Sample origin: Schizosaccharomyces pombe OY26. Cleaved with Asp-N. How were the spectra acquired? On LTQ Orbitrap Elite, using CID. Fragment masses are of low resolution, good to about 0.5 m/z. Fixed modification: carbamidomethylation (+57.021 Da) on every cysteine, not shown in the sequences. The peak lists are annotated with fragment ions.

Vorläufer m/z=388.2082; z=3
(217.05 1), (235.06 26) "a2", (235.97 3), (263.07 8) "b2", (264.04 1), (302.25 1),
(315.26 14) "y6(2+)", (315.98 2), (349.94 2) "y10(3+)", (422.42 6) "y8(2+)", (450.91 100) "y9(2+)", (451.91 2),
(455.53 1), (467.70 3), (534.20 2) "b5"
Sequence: DFGVDSKGLPK
Posterior probability: 90%
PTMs: none; Calculated monoisotopic mass: 1161.6030 Da; Precursor error: -0.2 ppm; Matched intensity: 91%; Backbone bonds with an ion: 4 of 10; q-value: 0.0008; Species: Schizosaccharomyces pombe; Neutral mass: 1161.603 Da